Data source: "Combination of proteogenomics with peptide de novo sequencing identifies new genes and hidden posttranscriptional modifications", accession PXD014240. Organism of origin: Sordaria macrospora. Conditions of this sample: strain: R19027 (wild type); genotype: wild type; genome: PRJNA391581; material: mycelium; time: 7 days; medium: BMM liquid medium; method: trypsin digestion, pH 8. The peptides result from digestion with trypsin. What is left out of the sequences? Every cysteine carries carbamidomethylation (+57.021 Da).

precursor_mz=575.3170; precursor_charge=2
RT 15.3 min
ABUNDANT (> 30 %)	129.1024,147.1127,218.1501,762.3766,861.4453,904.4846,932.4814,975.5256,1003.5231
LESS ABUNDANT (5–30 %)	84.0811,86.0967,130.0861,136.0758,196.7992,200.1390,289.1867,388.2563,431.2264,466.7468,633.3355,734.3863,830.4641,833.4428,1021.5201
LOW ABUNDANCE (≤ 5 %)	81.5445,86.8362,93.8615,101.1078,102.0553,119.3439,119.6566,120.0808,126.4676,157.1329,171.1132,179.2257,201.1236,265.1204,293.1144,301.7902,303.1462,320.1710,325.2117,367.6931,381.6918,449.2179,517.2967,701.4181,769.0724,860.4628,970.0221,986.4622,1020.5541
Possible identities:
1) YREALEVAAK, probability 0.99
Mods: none | Chemical formula: C51H84N14O16 | Share of listed intensity explained: 91% | Cleavages seen: 7 of 9 | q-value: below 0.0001 | Protein: BRO domain-containing protein 1 (SMACR_01835, A0A8S9A5V3) | Location: 512-521 | Organism: Sordaria macrospora | Precursor neutral mass: 1148.619 Da
Identified fragments:
762.3766  b6
932.4814  b8
147.1127  y1
861.4453  b7
1003.5231  b9
218.1501  y2
129.1024  y1-H2O
975.5256  a9
904.4846  a8
130.0861  y1-NH3
289.1867  y3
84.0811  immonium K-NH3
136.0758  immonium Y
388.2563  y4
633.3355  b5
200.1390  y2-H2O
830.4641  y8
431.2264  b7²⁺
734.3863  a6
86.0967  immonium L/I
466.7468  b8²⁺
303.1462  b2-NH3
320.1710  b2
381.6918  b6²⁺
701.4181  y7
449.2179  b3
171.1132  VA internal
102.0553  immonium E
201.1236  y2-NH3
517.2967  y5
101.1078  immonium K